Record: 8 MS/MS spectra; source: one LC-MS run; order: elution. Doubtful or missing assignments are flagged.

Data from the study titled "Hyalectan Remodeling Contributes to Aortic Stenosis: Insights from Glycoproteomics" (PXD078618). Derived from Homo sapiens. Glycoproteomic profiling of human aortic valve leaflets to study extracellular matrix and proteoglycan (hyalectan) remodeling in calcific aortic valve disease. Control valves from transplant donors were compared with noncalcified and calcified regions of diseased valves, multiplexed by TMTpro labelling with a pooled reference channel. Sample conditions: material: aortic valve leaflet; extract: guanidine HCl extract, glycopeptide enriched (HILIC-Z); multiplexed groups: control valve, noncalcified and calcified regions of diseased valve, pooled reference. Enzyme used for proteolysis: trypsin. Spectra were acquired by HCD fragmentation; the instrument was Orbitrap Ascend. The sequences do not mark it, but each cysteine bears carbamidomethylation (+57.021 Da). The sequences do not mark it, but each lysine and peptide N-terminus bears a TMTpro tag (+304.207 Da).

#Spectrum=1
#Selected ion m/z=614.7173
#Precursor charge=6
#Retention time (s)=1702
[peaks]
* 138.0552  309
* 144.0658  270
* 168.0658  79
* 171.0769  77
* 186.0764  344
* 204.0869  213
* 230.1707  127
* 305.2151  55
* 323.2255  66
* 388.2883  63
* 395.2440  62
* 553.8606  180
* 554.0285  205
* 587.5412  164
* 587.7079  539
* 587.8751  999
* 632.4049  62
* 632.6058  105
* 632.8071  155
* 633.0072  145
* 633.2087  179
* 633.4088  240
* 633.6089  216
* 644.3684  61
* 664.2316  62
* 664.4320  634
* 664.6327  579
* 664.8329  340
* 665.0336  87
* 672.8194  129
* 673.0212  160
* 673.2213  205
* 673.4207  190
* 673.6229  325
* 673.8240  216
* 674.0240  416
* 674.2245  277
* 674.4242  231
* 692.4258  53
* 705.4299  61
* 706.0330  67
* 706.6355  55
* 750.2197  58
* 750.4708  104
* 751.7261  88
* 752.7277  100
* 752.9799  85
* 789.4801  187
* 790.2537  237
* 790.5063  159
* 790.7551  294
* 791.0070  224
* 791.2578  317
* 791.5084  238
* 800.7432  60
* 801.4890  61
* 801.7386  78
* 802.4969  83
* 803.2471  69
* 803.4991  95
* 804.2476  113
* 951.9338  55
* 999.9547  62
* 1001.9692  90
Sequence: none found

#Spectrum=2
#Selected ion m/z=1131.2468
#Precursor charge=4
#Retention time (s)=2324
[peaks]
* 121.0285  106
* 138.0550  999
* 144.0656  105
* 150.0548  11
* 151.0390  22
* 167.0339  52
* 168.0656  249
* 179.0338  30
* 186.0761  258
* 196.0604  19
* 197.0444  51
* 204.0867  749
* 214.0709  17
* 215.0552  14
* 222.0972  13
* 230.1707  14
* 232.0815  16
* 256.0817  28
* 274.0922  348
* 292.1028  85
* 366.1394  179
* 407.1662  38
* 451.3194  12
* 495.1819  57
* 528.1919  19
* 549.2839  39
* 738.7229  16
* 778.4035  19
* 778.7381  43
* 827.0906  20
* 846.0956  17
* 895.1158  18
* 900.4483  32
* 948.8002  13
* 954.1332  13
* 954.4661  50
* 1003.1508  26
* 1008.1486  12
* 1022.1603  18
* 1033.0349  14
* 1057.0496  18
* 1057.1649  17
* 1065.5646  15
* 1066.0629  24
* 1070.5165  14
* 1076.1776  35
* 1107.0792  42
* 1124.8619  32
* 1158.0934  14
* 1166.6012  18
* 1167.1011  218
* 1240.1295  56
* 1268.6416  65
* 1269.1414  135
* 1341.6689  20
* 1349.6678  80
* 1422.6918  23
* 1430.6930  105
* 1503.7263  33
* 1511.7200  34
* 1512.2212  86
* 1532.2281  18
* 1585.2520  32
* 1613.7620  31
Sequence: no reliable match

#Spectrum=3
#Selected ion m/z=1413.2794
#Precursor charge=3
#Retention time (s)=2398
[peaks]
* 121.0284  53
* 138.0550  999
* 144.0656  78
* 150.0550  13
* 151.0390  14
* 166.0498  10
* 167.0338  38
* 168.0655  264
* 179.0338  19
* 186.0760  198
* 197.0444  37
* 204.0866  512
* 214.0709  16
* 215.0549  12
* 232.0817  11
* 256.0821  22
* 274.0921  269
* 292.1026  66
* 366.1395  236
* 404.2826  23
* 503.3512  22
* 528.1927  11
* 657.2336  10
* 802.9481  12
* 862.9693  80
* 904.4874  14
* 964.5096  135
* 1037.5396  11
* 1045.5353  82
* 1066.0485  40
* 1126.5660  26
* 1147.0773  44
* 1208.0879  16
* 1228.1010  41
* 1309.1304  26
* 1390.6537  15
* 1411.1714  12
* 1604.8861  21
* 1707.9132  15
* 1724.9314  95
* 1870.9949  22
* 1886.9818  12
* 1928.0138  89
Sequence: VVAEN[Glycan:HexNAc5Hex6Fuc1NeuAc2]ITQTSR [90%]
Monoisotopic mass: 4236.8109 Da
Bond coverage: 2 of 10
Fragment matches: 138.0550 [oxonium HexNAc fragment] | 144.0656 [oxonium HexNAc fragment] | 168.0655 [oxonium HexNAc-2H2O] | 186.0760 [oxonium HexNAc-H2O] | 204.0866 [oxonium HexNAc] | 274.0921 [oxonium NeuAc-H2O] | 292.1026 [oxonium NeuAc] | 366.1395 [oxonium HexHexNAc] | 404.2826 [b1] | 503.3512 [b2] | 528.1927 [oxonium Hex2HexNAc] | 657.2336 [oxonium HexHexNAcNeuAc] | 862.9693 [Y1(2+)] | 964.5096 [Y2(2+)] | 1037.5396 [Y2+Fuc(2+)] | 1045.5353 [Y3(2+)] | 1126.5660 [Y4(2+)] | 1724.9314 [Y1] | 1870.9949 [Y1+Fuc] | 1928.0138 [Y2]

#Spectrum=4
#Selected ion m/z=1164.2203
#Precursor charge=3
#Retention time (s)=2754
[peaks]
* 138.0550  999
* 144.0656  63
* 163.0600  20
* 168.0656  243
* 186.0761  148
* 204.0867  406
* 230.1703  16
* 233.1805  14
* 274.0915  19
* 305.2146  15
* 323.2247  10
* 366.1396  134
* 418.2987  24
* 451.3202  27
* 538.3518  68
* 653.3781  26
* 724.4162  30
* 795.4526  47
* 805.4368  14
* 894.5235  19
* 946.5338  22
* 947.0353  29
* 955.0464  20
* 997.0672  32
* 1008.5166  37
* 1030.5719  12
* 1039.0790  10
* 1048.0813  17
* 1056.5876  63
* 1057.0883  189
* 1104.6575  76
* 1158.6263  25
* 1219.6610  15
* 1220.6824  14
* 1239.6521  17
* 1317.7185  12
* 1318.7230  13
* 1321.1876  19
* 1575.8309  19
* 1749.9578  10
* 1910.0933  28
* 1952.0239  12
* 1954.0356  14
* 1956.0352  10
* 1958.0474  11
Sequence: LN[Glycan:HexNAc3Hex6]GTDPIVAADSK [90%]
Monoisotopic mass: 3489.6364 Da
Bond coverage: 8 of 12
Fragment matches: 138.0550 [oxonium HexNAc fragment] | 144.0656 [oxonium HexNAc fragment] | 168.0656 [oxonium HexNAc-2H2O] | 186.0761 [oxonium HexNAc-H2O] | 204.0867 [oxonium HexNAc] | 305.2146 [intact tag] | 366.1396 [oxonium HexHexNAc] | 418.2987 [b1] | 451.3202 [y1] | 538.3518 [y2] | 653.3781 [y3] | 724.4162 [y4] | 795.4526 [y5] | 805.4368 [b5] | 894.5235 [y6] | 955.0464 [Y0(2+)] | 1056.5876 [Y1(2+)] | 1104.6575 [y8]

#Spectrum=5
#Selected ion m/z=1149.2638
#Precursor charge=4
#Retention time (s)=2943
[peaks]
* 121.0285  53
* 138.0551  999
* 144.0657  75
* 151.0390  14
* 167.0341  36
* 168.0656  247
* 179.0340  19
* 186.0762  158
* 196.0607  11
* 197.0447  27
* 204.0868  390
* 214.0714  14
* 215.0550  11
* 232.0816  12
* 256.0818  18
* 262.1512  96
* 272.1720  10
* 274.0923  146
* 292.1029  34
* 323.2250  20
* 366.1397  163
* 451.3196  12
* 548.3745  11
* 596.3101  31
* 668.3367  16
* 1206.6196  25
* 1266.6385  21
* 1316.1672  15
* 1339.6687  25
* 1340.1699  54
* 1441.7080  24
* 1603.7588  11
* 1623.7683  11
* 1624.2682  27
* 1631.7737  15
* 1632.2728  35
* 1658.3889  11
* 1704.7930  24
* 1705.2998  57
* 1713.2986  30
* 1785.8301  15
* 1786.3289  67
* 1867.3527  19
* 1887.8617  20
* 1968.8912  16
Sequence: unknown

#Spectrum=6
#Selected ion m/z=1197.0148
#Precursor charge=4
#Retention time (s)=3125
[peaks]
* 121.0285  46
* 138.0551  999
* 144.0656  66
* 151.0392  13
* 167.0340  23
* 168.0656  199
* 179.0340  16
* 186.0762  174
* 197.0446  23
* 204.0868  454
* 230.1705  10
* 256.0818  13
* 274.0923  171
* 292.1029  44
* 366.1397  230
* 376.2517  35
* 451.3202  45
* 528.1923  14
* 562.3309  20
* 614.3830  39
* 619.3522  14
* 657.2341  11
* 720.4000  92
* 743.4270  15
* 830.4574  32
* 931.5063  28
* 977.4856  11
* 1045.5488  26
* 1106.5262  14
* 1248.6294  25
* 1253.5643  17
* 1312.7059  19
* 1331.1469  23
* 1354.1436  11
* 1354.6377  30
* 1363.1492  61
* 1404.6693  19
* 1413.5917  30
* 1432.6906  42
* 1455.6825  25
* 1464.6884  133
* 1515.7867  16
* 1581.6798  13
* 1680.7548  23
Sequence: AWGTPCEM[Oxidation]CPAVNTSEYK carrying about 2060 Da of N-glycan of unsettled composition [90%]
Fragment matches: 138.0551 [oxonium HexNAc fragment] | 144.0656 [oxonium HexNAc fragment] | 168.0656 [oxonium HexNAc-2H2O] | 186.0762 [oxonium HexNAc-H2O] | 204.0868 [oxonium HexNAc] | 274.0923 [oxonium NeuAc-H2O] | 292.1029 [oxonium NeuAc] | 366.1397 [oxonium HexHexNAc] | 376.2517 [b1] | 451.3202 [y1] | 528.1923 [oxonium Hex2HexNAc] | 562.3309 [b2] | 614.3830 [y2] | 619.3522 [b3] | 657.2341 [oxonium HexHexNAcNeuAc] | 720.4000 [b4] | 743.4270 [y3] | 830.4574 [y4] | 931.5063 [y5] | 977.4856 [b6] | 1045.5488 [y6] | 1106.5262 [b7] | 1253.5643 [b8] | 1312.7059 [y9] | 1363.1492 [Y0(2+)] | 1413.5917 [b9] | 1464.6884 [Y1(2+)] | 1581.6798 [b11] | 1680.7548 [b12]

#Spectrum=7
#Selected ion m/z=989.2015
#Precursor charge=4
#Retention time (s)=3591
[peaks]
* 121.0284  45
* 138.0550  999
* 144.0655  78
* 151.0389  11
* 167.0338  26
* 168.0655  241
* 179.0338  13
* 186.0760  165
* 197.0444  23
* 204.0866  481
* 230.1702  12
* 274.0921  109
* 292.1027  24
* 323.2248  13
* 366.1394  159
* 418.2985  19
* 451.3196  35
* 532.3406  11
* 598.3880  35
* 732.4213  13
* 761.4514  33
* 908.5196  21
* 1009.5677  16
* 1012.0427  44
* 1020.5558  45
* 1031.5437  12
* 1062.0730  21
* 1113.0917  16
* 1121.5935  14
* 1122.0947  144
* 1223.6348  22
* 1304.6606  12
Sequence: LNAENN[Glycan:HexNAc4Hex5NeuAc1]ATFYFK [90%]
Monoisotopic mass: 3952.7744 Da
Bond coverage: 8 of 11
Fragment matches: 138.0550 [oxonium HexNAc fragment] | 144.0655 [oxonium HexNAc fragment] | 168.0655 [oxonium HexNAc-2H2O] | 186.0760 [oxonium HexNAc-H2O] | 204.0866 [oxonium HexNAc] | 274.0921 [oxonium NeuAc-H2O] | 292.1027 [oxonium NeuAc] | 366.1394 [oxonium HexHexNAc] | 418.2985 [b1] | 451.3196 [y1] | 532.3406 [b2] | 598.3880 [y2] | 732.4213 [b4] | 761.4514 [y3] | 908.5196 [y4] | 1009.5677 [y5] | 1020.5558 [Y0(2+)] | 1031.5437 [b7] | 1122.0947 [Y1(2+)] | 1223.6348 [Y2(2+)] | 1304.6606 [Y3(2+)]

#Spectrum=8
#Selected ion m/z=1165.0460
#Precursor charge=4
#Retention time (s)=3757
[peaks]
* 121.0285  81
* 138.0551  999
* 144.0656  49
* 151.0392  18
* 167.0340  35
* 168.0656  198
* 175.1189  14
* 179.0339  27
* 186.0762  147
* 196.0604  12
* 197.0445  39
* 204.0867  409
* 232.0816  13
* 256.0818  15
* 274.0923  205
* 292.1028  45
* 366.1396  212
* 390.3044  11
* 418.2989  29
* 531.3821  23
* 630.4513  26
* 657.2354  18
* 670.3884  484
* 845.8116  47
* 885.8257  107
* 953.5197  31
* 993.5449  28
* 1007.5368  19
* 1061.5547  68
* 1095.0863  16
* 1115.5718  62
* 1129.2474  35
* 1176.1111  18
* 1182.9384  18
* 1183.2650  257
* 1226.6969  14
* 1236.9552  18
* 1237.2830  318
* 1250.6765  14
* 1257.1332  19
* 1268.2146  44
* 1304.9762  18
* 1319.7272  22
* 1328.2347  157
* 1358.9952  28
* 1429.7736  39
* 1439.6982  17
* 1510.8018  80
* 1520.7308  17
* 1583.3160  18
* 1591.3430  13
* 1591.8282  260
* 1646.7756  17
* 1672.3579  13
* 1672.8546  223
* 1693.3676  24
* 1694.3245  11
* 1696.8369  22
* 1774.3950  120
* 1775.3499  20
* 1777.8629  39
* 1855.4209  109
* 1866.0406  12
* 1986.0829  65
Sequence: IIVPLNNREN[Glycan:HexNAc4Hex5NeuAc2]ISDPTSPLR [90%]
Monoisotopic mass: 4656.1495 Da
Bond coverage: 5 of 18
Fragment matches: 138.0551 [oxonium HexNAc fragment] | 144.0656 [oxonium HexNAc fragment] | 168.0656 [oxonium HexNAc-2H2O] | 175.1189 [y1] | 186.0762 [oxonium HexNAc-H2O] | 204.0867 [oxonium HexNAc] | 274.0923 [oxonium NeuAc-H2O] | 292.1028 [oxonium NeuAc] | 366.1396 [oxonium HexHexNAc] | 390.3044 [a1] | 418.2989 [b1] | 531.3821 [b2] | 630.4513 [b3] | 657.2354 [oxonium HexHexNAcNeuAc] | 670.3884 [y6] | 885.8257 [Y1(3+)] | 953.5197 [Y2(3+)] | 1007.5368 [Y3(3+)] | 1061.5547 [Y4(3+)] | 1115.5718 [Y5(3+)] | 1226.6969 [Y0(2+)] | 1328.2347 [Y1(2+)] | 1429.7736 [Y2(2+)] | 1510.8018 [Y3(2+)] | 1591.8282 [Y4(2+)] | 1672.8546 [Y5(2+)]